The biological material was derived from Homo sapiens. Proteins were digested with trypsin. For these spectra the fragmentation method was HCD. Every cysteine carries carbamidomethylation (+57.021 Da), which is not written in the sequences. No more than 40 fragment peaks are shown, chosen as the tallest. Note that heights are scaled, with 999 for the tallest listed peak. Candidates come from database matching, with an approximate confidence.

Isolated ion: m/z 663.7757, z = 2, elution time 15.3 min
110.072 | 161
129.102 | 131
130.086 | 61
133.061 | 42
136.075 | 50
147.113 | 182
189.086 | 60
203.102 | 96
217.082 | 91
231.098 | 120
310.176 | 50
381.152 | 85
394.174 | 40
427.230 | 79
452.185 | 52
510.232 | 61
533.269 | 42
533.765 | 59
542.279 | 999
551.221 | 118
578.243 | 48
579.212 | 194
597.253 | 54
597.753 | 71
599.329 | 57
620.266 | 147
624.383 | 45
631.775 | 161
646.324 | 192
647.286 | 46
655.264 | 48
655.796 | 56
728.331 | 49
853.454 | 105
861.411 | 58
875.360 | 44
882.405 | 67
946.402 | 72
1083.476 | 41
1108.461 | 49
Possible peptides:
- DQHAM[Oxidation]GMETYK (90%)
- DQHAMGM[Oxidation]ETYK (5%)
The fragments leave the site open.
Mods: oxidation on M5; Elemental formula: C54H83N15O20S2; Error: -0.9 ppm; Matched intensity: 33%; Backbone bonds with an ion: 6 of 10; Protein's organism: Homo sapiens; Neutral mass: 1325.537 Da; Residues whose order the peaks leave open: D1-Q2, G6-T9
Matched peaks (best match): {"147.113": "y1", "310.176": "y2", "728.331": "y6", "875.360": "y7", "946.402": "y8", "1083.476": "y9", "381.152": "b3", "452.185": "b4", "129.102": "y1-H2O", "130.086": "y1-NH3", "882.405": "y8-CH4SO", "597.253": "y10-H2O 2+", "597.753": "y10-NH3 2+", "631.775": "parent-CH4SO 2+", "655.264": "parent-NH3 2+", "110.072": "imm(H)", "136.075": "imm(Y)"}